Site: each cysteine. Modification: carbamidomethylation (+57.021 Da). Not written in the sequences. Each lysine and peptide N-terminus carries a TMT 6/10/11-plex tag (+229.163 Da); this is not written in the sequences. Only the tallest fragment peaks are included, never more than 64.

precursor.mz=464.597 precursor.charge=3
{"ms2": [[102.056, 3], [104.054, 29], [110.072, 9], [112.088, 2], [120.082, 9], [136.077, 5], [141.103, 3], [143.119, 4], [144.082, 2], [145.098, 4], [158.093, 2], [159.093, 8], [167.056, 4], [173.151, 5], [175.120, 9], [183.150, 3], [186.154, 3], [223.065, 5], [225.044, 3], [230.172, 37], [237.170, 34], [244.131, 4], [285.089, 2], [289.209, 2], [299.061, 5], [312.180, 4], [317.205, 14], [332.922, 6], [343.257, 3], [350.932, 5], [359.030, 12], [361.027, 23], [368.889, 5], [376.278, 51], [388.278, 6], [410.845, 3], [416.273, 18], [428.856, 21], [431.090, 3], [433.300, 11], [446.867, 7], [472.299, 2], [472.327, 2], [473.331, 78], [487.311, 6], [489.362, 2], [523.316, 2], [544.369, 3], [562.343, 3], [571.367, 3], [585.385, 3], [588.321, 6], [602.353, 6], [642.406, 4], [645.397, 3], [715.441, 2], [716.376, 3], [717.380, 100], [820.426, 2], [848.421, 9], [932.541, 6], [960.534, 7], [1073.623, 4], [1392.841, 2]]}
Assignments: 376.278 is y1 +K, 473.331 is y2 +P, 237.170 is y2²⁺, 544.369 is y3 +A, 317.205 is b1 +S, 416.273 is b2 +V, 602.353 is b3 +W, 717.380 is b4 +D, 848.421 is b5 +M, 289.209 is a1, 388.278 is a2, 820.426 is a5, 104.054 is imm. M, 159.093 is imm. W, 230.172 is intact tag
Match: SVWDMAPK (firm, 99%)
Modified residues: only the fixed ones
Formula: C58[13C]8H104N12[15N]2O16S
Theoretical neutral mass: 1390.7685 Da
Share of listed intensity explained: 62%
From protein: 3-octaprenyl-4-hydroxybenzoate carboxy-lyase (ubiD, Q0K7T5)
Organism: Cupriavidus necator

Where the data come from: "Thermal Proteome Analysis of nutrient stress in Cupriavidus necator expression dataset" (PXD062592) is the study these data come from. This sample is of Cupriavidus necator H16 origin. Sample details: strain: H16; material: cells. Proteolysis: trypsin. The instrument was Q Exactive. Charge deconvolution was applied to those fragments whose charge was readable.